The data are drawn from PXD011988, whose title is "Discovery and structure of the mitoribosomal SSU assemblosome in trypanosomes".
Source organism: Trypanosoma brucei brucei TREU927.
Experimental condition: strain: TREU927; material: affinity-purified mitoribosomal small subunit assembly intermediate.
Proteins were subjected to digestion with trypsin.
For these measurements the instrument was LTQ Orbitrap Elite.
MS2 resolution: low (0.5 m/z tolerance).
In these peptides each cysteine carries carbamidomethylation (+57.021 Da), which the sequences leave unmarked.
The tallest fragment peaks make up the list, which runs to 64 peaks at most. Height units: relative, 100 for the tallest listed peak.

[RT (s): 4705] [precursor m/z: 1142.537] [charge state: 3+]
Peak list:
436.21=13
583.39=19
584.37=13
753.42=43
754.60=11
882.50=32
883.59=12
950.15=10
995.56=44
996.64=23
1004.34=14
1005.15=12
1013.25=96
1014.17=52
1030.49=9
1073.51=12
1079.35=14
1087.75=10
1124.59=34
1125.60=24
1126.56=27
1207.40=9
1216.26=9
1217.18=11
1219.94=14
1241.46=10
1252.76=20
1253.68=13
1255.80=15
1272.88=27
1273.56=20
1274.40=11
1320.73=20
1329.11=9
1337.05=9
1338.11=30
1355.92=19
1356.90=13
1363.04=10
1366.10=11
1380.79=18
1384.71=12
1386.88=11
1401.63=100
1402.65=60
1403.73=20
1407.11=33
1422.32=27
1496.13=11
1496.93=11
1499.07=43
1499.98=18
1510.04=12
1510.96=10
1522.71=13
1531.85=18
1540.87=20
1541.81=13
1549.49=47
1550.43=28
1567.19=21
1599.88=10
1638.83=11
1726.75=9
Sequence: NDVTGQTAMAHFQPTTSEEQQELEGLFAAFK
Confidence: 99%
Theoretical neutral mass: 3424.5881 Da
Cleavages seen: 18 of 30
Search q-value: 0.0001
Species: Trypanosoma brucei
Measured neutral mass: 3424.589 Da
Peak assignments: y4 436.21, y5 583.39, y7 753.42, y7 iso1 754.60, y8 882.50, y8 iso1 883.59, b18-H2O++ 950.15, y9 995.56, y9 iso1 996.64, y18++ 1013.25, b20++ 1087.75, y10 1124.59, y10 iso1 1125.60, b11 1126.56, b22++ 1216.26, y11 1252.76, y11 iso1 1253.68, b23++ 1272.88, b12 1273.56, b12 iso1 1274.40, b24++ 1337.05, y24++ 1355.92, b25++ 1366.10, y12 1380.79, b13 1401.63, b13 iso1 1402.65, b26++ 1422.32, b27++ 1496.13, y27++ 1499.07, y28++ 1549.49, b29++ 1567.19, b15 1599.88, y14 1638.83